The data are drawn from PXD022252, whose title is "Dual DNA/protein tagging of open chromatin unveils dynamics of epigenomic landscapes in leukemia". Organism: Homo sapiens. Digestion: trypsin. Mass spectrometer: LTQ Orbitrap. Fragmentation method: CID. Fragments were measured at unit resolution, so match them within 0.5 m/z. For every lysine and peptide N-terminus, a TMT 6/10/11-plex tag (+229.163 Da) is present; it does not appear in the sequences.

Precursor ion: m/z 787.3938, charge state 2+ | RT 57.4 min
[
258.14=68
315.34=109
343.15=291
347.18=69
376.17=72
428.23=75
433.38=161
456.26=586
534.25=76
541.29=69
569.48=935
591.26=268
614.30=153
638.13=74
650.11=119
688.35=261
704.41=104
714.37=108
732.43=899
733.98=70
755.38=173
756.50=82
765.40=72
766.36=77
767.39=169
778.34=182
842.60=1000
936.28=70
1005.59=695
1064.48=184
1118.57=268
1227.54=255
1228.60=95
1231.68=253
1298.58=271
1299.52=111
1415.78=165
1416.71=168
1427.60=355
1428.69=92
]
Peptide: IGFFNQQYAEQ [confident]
Modified residues: only the fixed ones
Chemical formula: C70[13C]4H105N16[15N]O21
Monoisotopic mass: 1572.7775 Da
Precursor mass error: -2.9 ppm
Explained intensity: 24%
Bonds covered: 7 of 10
Protein: ATP-binding cassette sub-family F member 1 (ABCF1, Q8NE71)
Protein positions: 690-700
Order not fixed by the main ion series: G2-N5
Ions assigned: y2-H2O 258.14, b1 343.15, y3 347.18, y5 638.13, y6 766.36, precursor-H2O 2+ 778.34, b6 936.28, b7 1064.48, b8 1227.54, b8 13C 1228.60, b9 1298.58, b9 13C 1299.52, b10 1427.60, b10 13C 1428.69